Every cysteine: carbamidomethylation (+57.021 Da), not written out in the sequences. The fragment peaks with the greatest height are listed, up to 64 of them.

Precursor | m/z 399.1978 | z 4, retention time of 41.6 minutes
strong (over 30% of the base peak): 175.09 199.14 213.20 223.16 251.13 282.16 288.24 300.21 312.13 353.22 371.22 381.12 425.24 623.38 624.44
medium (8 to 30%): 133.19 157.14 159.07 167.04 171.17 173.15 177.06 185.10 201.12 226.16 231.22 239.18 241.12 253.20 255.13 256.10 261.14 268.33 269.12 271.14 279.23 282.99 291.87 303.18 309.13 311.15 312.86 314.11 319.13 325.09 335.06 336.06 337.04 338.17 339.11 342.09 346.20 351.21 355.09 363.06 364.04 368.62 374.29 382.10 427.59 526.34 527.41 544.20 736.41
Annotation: y1 +R = 175.09, y2 +L = 288.24, y3 +H = 425.24, y3^2+ = 213.20, y4 +T = 526.34, y5 +P = 623.38, y6 +L = 736.41, y1-H2O = 157.14, y4 isotope = 527.41, y5 isotope = 624.44
Top candidate: M(+15.99)EEDSIHLPTHLR (near certain)
PTMs: oxidation on M1 | Calculated monoisotopic mass: 1592.7617 Da | Precursor error: +0.3 ppm | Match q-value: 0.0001 | Source protein: Transcription factor ETV6 (Etv6, P97360)

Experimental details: This sample is of Mus musculus origin. The study asks how the C-terminal domain of the transcriptional coactivator PGC-1α binds RNA and assembles protein complexes in muscle cells. Recombinant His-tagged PGC-1α CTD was used to pull down interacting proteins from C2C12 myotube nuclear extracts, with or without RNase treatment, against no-bait controls; TMT proteomics was also performed. Protease used: trypsin. Fragment m/z values are accurate only to about 0.5.